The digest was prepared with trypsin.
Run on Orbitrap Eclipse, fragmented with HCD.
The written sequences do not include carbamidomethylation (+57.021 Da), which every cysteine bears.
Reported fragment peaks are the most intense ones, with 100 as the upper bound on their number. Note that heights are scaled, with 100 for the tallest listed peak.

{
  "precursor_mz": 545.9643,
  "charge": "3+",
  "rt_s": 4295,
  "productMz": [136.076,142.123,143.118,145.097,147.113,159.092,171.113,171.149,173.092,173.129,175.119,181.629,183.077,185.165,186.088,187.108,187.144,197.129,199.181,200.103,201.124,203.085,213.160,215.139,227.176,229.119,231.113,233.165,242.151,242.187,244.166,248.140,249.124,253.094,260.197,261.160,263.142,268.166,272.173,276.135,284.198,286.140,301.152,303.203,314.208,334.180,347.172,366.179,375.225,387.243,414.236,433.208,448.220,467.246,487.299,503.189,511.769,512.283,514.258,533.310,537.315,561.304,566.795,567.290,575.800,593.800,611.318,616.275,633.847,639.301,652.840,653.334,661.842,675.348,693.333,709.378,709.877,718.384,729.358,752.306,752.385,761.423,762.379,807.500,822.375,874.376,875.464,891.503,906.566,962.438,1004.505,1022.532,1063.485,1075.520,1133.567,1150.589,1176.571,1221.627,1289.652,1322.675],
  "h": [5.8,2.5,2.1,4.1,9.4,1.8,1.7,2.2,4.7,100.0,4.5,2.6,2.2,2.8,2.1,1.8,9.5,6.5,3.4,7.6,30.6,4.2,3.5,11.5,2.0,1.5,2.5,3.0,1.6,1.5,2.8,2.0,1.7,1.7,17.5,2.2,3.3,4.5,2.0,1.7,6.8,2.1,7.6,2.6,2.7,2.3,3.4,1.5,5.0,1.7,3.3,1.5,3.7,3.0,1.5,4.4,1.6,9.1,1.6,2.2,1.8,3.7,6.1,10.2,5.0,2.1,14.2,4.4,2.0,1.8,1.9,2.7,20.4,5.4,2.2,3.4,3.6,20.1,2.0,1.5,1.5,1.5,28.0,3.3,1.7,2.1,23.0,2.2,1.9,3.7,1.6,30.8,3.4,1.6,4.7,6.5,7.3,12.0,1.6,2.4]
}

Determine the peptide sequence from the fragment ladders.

A precursor at m/z 545.9643 with charge 3+ means a neutral mass of 1634.871 Da.

Stepping through the y ions from the C-terminus, beginning from water plus a proton (19.018):
y1 147.113: +128.095 = K
y2 260.197: +113.084 = L/I
y3 375.225: +115.028 = D
y4 512.283: +137.058 = H
y5 675.348: +163.065 = Y
y6 762.379: +87.031 = S
y7 875.464: +113.085 = L/I
y8 1022.532: +147.068 = F
y9 1150.589: +128.057 = Q
y10 1221.627: +71.038 = A
y11 1322.675: +101.048 = T
The last y ion falls 313.20 short of MH+, which corresponds to a gap that this step does not resolve

The b series is read from the N-terminus and starts from a proton (1.007):
b2 201.124: +200.117 = possibly L/I + S, or T + V
b3 314.208: +113.084 = L/I
b ion 761.423: +447.215 = a gap that this step does not resolve

Combined: (200.117 Da)LTAQFLSYHDLK. These steps give only the mass of each gap. Leu and Ile weigh the same, so both are written L.

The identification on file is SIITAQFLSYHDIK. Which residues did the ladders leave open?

200.117 Da is SI, whose residues add up to 200.116.
The whole peptide comes to 1634.867 Da, against 1634.871 measured.

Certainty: 99%
Assigned peaks: 136.076 = imm. Y, 145.097 = internal TA-CO, 147.113 = y(1), 173.092 = internal TA, 173.129 = a(2), 187.144 = internal IT-CO, 197.129 = internal IT-H2O, 199.181 = internal II-CO, 200.103 = internal AQ, 201.124 = b(2), 215.139 = internal IT, 227.176 = internal II, 229.119 = internal DI, 233.165 = internal FL-CO, 242.187 = y(2)-H2O, 248.140 = internal QF-CO, 253.094 = internal HD, 260.197 = y(2), 261.160 = internal FL, 276.135 = internal QF, 301.152 = internal TAQ, 314.208 = b(3), 347.172 = internal AQF, 366.179 = internal HDI, 375.225 = y(3), 414.236 = internal ITAQ, 448.220 = internal TAQF, 503.189 = internal SYHD, 511.769 = y(8)++, 512.283 = y(4), 566.795 = y(9)-H2O++, 567.290 = y(9)-NH3++, 575.800 = y(9)++, 611.318 = y(10)++, 652.840 = y(11)-H2O++, 653.334 = y(11)-NH3++, 661.842 = y(11)++, 675.348 = y(5), 709.378 = y(12)-H2O++, 709.877 = y(12)-NH3++, 718.384 = y(12)++, 761.423 = b(7), 762.379 = y(6), 875.464 = y(7), 1022.532 = y(8), 1133.567 = y(9)-NH3, 1150.589 = y(9), 1221.627 = y(10), 1322.675 = y(11)